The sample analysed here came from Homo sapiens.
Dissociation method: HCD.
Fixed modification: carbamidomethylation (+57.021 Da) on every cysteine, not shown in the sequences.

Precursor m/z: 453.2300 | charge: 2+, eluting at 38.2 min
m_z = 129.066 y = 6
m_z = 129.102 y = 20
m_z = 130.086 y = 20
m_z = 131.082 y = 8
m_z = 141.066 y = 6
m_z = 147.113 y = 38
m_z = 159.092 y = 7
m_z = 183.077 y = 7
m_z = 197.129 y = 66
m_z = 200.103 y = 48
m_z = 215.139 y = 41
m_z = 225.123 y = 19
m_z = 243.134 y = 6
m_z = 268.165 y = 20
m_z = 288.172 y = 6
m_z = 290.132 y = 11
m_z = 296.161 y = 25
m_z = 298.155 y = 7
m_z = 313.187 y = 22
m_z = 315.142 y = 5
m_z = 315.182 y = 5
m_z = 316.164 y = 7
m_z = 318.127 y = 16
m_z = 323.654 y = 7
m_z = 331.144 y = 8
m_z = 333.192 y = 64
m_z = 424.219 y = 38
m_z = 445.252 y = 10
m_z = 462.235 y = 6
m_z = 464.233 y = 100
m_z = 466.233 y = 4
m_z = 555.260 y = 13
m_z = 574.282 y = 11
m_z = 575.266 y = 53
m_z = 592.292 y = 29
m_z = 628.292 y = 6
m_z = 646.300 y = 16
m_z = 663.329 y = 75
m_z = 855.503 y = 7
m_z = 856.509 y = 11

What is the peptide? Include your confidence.
1. ELAQMWK, secure

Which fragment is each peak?
y1	147.113
y2	333.192
y3	464.233
y4	592.292
y5	663.329
b2	243.134
y1-H2O	129.102
y1-NH3	130.086
y2-H2O	315.182
y2-NH3	316.164
y4-H2O	574.282
y4-NH3	575.266
y5-NH3	646.300
y5-NH3++	323.654
b2-H2O	225.123
b3-H2O	296.161
b4-H2O	424.219
b5-H2O	555.260
a2	215.139
internal AQ	200.103
internal MW-CO	290.132
internal LAQ	313.187
internal MW	318.127
internal AQM	331.144
immonium W	159.092

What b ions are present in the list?
b2.

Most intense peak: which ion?
mz=464.233; ion=y3; description=the last 3 residues (MWK), charge 1+

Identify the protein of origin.
Ropporin-1A (ROPN1, Q9HAT0), residues 89 to 95 (not unique: other genes encoding it, 1).